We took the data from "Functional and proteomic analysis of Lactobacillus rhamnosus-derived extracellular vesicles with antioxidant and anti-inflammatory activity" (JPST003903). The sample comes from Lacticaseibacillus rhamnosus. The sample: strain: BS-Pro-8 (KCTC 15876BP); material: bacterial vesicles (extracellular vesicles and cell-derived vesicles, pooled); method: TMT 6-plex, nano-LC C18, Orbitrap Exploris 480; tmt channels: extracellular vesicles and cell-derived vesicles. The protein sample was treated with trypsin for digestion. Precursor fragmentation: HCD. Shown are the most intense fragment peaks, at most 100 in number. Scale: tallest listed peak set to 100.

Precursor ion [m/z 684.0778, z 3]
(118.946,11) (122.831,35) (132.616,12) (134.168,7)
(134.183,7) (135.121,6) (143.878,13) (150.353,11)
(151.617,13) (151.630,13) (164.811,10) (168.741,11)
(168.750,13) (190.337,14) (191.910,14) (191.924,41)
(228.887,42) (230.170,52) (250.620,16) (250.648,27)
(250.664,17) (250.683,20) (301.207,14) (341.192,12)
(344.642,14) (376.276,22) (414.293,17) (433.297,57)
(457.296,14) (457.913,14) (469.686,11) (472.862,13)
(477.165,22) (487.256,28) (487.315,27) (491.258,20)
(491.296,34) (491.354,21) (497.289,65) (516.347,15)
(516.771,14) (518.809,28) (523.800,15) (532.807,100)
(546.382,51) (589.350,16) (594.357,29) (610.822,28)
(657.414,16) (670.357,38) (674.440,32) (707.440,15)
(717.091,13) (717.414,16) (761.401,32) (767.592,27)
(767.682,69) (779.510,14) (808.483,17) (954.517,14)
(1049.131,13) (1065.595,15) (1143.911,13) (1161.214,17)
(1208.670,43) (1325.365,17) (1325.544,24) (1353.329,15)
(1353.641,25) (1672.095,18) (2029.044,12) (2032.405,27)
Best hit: (+229.16)-LNHLTQGALAQQLGK(+229.16), probability 0.99
Mods: a TMT 6/10/11-plex tag on the N-terminus and a TMT 6/10/11-plex tag on K15
Source protein: Nucleoid occlusion protein (noc, A0A0D6U9B6)
Residues: 128-142
Organism: Lacticaseibacillus rhamnosus
Residues whose order the peaks leave open: L1-N2, Q6-G7, A10-Q11
Matched peaks:
* 376.276 = y1
* 433.297 = y2
* 546.382 = y3
* 674.440 = y4
* 457.296 = b2
* 594.357 = b3
* 707.440 = b4
* 808.483 = b5
* 497.289 = b7++
* 532.807 = b8++
* 589.350 = b9++
* 657.414 = y4-NH3
* 523.800 = b8-H2O++
* 230.170 = tag ion